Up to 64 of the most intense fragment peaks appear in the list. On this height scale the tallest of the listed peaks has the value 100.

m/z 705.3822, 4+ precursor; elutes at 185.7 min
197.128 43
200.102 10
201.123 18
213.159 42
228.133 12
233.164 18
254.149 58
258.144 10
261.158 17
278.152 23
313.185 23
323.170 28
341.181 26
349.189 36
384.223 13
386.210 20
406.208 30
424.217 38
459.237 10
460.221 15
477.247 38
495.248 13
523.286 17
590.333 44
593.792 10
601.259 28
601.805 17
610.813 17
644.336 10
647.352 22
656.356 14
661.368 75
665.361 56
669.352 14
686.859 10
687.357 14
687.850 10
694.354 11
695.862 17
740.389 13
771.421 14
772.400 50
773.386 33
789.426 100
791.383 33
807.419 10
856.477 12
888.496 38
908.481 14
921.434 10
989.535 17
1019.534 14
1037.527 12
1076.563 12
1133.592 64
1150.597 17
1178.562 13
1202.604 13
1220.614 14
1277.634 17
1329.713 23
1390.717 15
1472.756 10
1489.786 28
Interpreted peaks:
ion	m/z
y2 +MK	278.15
y3 +A	349.19
y4 +Q	477.25
y5 +I	590.33
y6 +A	661.37
y7 +Q	789.43
y8 +V	888.50
y9 +T	989.54
y10 +S	1076.56
y13 +PVG	1329.71
y13++	665.36
b2 +VL	213.16
b8	856.48
b9 +Y	1019.53
b10 +N	1133.59
b11 +S	1220.61
b11++	610.81
b13 +LG	1390.72
b13++	695.86
b14 +V	1489.79
y4-H2O	459.24
y4-NH3	460.22
y6-NH3	644.34
y7-NH3	772.40
y13-H2O++	656.36
b11-H2O	1202.60
b11-H2O++	601.81
b13-H2O++	686.86
b14-NH3	1472.76
internal VP	197.13
internal QA	200.10
internal SL	201.12
internal VQ	228.13
internal GVP	254.15
internal KE	258.14
internal QAI	313.19
internal PVGS	341.18
internal AIQA	384.22
b13-H2O++ isotope	687.36
Ranked matches:
#1 VLN[Deamidated]GLKETYNSLGVPVGSTVQAIQAMK | 75%
#2 another sequence or form | 25%
Observed mass: 2817.500 Da

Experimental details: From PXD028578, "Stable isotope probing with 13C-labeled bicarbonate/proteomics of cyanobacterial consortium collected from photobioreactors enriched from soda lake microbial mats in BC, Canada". Sample conditions: organism: cyanobacterial consortium (Candidatus Phormidium alkaliphilum with heterotrophic bacteria); material: cell pellet; treatment: 13C-bicarbonate (2% 13C); setting: stirred photobioreactor, 16:8 h light:dark. Digestion was done with trypsin. Instrument: Q Exactive (fragmentation by HCD).